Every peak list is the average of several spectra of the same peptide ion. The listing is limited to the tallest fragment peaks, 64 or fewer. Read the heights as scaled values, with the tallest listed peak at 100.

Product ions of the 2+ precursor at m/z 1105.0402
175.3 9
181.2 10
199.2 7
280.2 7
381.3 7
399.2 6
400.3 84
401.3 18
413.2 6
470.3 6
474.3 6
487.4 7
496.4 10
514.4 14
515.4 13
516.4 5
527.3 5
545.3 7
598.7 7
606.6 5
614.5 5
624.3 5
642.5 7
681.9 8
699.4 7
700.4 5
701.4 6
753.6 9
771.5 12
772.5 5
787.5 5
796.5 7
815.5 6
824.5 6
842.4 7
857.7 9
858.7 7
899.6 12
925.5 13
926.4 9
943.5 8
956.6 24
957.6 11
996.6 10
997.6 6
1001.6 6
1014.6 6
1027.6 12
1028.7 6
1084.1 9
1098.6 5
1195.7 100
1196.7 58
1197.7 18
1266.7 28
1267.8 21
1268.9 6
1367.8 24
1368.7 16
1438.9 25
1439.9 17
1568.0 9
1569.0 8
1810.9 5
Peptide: PTVTDQEATAPAAGPTSVDPQR (confidence 0.99)
Formula: C92H149N27O36
Calculated mass: 2208.0659 Da
Bonds covered: 16 of 21
Fragment assignments: y1 = 175.3; b2-18 = 181.2; b2 = 199.2; b3-18 = 280.2; b4-18 = 381.3; b4 = 399.2; y3 = 400.3; y3 isotope = 401.3; b5-18 = 496.4; b5 = 514.4; y4 = 515.4; y4 isotope = 516.4; y12^2+ = 598.7; b6-18 = 624.3; b6 = 642.5; y6 = 701.4; b7 = 771.5; b7 isotope = 772.5; b8-18 = 824.5; b8 = 842.4; y8 = 899.6; b9-18 = 925.5; b9 = 943.5; y9 = 956.6; y9 isotope = 957.6; b10-18 = 996.6; b10 = 1014.6; y10 = 1027.6; y10 isotope = 1028.7; y11 = 1098.6; y12 = 1195.7; y12 isotope = 1196.7; y13 = 1266.7; y13 isotope = 1267.8; y14 = 1367.8; y14 isotope = 1368.7; y15 = 1438.9; y15 isotope = 1439.9; y16 = 1568.0; y16 isotope = 1569.0; y18 = 1810.9

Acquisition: Species: Zea mays. The fragmentation method was HCD. MS2 resolution: low (0.5 m/z tolerance).